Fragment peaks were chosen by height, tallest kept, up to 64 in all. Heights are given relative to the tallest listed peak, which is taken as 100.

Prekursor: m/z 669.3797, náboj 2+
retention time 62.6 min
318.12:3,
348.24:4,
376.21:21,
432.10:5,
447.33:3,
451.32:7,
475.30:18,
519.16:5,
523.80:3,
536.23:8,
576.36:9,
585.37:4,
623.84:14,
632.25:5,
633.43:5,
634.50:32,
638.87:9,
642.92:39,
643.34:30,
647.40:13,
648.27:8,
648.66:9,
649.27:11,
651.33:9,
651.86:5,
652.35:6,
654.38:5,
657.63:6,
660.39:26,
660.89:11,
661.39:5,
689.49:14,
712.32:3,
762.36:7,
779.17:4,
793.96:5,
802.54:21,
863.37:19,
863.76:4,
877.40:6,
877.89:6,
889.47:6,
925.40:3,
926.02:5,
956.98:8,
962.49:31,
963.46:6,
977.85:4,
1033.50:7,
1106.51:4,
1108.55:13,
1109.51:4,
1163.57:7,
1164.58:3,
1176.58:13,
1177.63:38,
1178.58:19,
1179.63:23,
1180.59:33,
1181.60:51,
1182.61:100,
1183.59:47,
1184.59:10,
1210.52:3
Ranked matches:
  [TMTpro]-AVTILSNC[Carbamidomethyl]R, very strong, 99%
Precursor error: -0.7 ppm
Intensity explained: 27%
Organism: Streptomyces formicae
Observed mass: 1336.745 Da
Order not fixed by the main ion series: N7-C8
Annotated peaks:
318.12:3 <y2-NH3>,
348.24:4 <a1>,
376.21:21 <b1>,
432.10:5 <y3-NH3>,
447.33:3 <a2>,
451.32:7 <none>,
475.30:18 <b2>,
519.16:5 <y4-NH3>,
523.80:3 <none>,
536.23:8 <y4>,
576.36:9 <b3>,
585.37:4 <none>,
623.84:14 <none>,
632.25:5 <y5-NH3>,
633.43:5 <none>,
634.50:32 <none>,
638.87:9 <none>,
642.92:39 <none>,
643.34:30 <none>,
647.40:13 <none>,
648.27:8 <none>,
648.66:9 <none>,
649.27:11 <y5>,
651.33:9 <none>,
651.86:5 <none>,
652.35:6 <none>,
654.38:5 <none>,
657.63:6 <none>,
660.39:26 <p-H2O²⁺>,
660.89:11 <none>,
661.39:5 <none>,
689.49:14 <b4>,
712.32:3 <none>,
762.36:7 <y6>,
779.17:4 <none>,
793.96:5 <none>,
802.54:21 <b5>,
863.37:19 <y7>,
863.76:4 <none>,
877.40:6 <none>,
877.89:6 <none>,
889.47:6 <b6>,
925.40:3 <none>,
926.02:5 <none>,
956.98:8 <none>,
962.49:31 <y8>,
963.46:6 <y8 M+1>,
977.85:4 <none>,
1033.50:7 <none>,
1106.51:4 <none>,
1108.55:13 <none>,
1109.51:4 <none>,
1163.57:7 <b8>,
1164.58:3 <b8 M+1>,
1176.58:13 <none>,
1177.63:38 <none>,
1178.58:19 <none>,
1179.63:23 <none>,
1180.59:33 <none>,
1181.60:51 <none>,
1182.61:100 <none>,
1183.59:47 <none>,
1184.59:10 <none>,
1210.52:3 <none>

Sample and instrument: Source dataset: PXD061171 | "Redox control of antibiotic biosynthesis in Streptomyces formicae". The sample was sourced from Streptomyces formicae. Experimental condition: material: whole-cell biomass; medium: SFM agar; time: 5 days growth. The digest was prepared with trypsin. Instrument: Orbitrap Eclipse; fragmentation: CID. Fragment masses are of low resolution, good to about 0.5 m/z.